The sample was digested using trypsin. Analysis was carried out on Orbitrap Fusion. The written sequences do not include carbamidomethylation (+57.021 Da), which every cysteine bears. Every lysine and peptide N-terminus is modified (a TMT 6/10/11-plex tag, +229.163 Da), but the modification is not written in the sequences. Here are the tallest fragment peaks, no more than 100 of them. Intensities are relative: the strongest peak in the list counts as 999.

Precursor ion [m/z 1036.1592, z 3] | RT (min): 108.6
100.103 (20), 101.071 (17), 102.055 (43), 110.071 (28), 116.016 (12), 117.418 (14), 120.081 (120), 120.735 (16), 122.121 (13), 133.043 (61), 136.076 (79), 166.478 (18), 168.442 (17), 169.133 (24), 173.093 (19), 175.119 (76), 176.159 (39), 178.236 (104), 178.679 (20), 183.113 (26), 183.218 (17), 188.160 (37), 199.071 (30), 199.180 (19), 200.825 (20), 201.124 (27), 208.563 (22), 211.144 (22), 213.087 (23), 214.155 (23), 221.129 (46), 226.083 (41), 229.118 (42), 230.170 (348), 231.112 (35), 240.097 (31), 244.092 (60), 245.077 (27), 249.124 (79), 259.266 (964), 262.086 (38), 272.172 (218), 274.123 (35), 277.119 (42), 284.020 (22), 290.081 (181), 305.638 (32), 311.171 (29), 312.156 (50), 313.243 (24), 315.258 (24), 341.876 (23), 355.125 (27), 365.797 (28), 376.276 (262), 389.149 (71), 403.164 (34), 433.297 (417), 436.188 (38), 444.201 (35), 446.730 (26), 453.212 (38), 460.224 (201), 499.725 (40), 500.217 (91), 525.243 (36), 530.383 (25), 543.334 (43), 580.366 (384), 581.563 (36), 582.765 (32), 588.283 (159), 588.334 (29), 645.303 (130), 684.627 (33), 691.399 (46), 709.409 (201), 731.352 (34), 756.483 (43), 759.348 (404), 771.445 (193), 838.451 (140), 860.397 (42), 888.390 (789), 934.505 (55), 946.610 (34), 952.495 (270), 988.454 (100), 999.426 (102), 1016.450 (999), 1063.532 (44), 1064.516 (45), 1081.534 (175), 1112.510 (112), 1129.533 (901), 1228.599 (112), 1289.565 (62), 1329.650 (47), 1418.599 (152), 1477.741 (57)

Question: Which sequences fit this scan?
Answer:
* DDQGNEQLCEVLFTFENEEFGK (prob. 0.99)

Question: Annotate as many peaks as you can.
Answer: immonium Q at 101.071, immonium E at 102.055, immonium F at 120.081, immonium C(cam) at 133.043, internal EV-CO at 201.124, internal FT-CO at 221.129, internal EV at 229.118, cleaved tag at 230.170, internal FT-H2O at 231.112, internal DQ at 244.092, internal FT at 249.124, internal CE-CO at 262.086, internal LC at 274.123, internal FE at 277.119, internal CE at 290.081, y1 at 376.276, internal CEV at 389.149, internal LCE at 403.164, y2 at 433.297, b2 at 460.224, y3 at 580.366, b3 at 588.283, b4 at 645.303, y4-H2O at 691.399, y4 at 709.409, a5 at 731.352, b5 at 759.348, y5 at 838.451, a6 at 860.397, b6 at 888.390, y6 at 952.495, a7 at 988.454, b7-NH3 at 999.426, b7 at 1016.450, y7-H2O at 1063.532, y7-NH3 at 1064.516, y7 at 1081.534, b8-NH3 at 1112.510, b8 at 1129.533, y8 at 1228.599, b9 at 1289.565, y9 at 1329.650, b10 at 1418.599

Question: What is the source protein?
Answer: UPF0473 protein YrzB (yrzB, O34828), residues 12 to 33.